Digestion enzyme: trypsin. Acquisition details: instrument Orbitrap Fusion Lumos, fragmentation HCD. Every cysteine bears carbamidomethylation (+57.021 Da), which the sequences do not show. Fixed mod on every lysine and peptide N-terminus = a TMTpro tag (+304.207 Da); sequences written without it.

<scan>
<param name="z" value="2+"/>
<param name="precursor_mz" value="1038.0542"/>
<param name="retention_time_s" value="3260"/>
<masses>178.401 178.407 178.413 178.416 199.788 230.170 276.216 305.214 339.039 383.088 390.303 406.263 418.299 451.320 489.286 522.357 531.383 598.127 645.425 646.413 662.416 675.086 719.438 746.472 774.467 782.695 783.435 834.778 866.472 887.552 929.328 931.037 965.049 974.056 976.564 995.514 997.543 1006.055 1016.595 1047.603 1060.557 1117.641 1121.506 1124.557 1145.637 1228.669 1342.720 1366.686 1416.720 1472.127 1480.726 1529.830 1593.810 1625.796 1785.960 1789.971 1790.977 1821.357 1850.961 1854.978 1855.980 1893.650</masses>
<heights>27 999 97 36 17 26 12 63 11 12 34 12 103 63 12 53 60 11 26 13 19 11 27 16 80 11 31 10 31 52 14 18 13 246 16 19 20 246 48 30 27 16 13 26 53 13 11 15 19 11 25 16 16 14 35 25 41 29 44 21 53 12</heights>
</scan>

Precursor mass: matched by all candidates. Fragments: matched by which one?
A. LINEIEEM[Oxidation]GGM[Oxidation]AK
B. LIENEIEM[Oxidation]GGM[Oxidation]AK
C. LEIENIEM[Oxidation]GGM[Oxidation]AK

LINEIEEM[Oxidation]GGM[Oxidation]AK, choice A. How many b and y ions match? 10 for A, 8 for B and 6 for C.

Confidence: 99%
Fragment matches: {"intact tag": 305.214, "a1": 390.303, "b1": 418.299, "y1": 451.320, "y2": 522.357, "b2": 531.383, "b3": 645.425, "y4-CH4SO": 662.416, "y5-CH4SO": 719.438, "a4": 746.472, "b4": 774.467, "y5": 783.435, "y6-CH4SO": 866.472, "b5": 887.552, "y7-CH4SO": 995.514, "prec-CH4SO^2": 1006.055, "b6": 1016.595, "a7": 1117.641, "y8-CH4SO": 1124.557, "b7": 1145.637, "b8-CH4SO": 1228.669, "b10-CH4SO": 1342.720, "y10-CH4SO": 1366.686, "y11-CH4SO": 1480.726, "y12-CH4SO": 1593.810}